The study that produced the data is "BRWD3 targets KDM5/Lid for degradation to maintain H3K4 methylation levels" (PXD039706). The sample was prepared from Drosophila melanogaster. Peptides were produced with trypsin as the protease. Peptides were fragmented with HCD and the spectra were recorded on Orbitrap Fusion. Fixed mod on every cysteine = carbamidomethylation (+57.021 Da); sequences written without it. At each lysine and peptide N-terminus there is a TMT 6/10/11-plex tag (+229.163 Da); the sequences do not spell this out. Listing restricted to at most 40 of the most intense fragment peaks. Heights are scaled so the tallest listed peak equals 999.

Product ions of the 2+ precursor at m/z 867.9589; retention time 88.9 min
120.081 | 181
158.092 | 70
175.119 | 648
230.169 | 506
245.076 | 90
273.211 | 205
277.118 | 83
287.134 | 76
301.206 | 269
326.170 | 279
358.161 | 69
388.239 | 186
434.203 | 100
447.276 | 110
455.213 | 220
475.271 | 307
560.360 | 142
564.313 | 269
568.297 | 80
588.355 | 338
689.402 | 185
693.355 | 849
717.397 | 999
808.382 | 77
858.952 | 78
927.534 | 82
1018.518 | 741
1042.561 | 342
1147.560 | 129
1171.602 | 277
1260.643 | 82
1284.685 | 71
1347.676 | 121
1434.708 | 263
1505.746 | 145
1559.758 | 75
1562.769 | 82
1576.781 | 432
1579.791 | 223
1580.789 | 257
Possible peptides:
#1 ASSLEPLDELFER (prob. 99%)
Modified residues: only the fixed ones
Monoisotopic mass: 1733.9039 Da
Mass error: -0.4 ppm
Observed mass: 1733.903 Da
Order not fixed by the main ion series: P6-L7, F11-E12
Peak annotations: 175.119 -> y1; 564.313 -> y4; 693.355 -> y5; 808.382 -> y6; 1018.518 -> y8; 1147.560 -> y9; 1260.643 -> y10; 1347.676 -> y11; 1434.708 -> y12; 301.206 -> b1; 388.239 -> b2; 475.271 -> b3; 588.355 -> b4; 717.397 -> b5; 927.534 -> b7; 1042.561 -> b8; 1171.602 -> b9; 1284.685 -> b10; 158.092 -> y1-NH3; 287.134 -> y2-NH3; 434.203 -> y3-NH3; 273.211 -> a1; 447.276 -> a3; 560.360 -> a4; 689.402 -> a5; 858.952 -> parent-H2O++; 245.076 -> internal-DE; 277.118 -> internal-FE; 326.170 -> internal-PLD; 358.161 -> internal-LDE; 455.213 -> internal-EPLD; 568.297 -> internal-PLDEL; 120.081 -> imm(F); 230.169 -> intact tag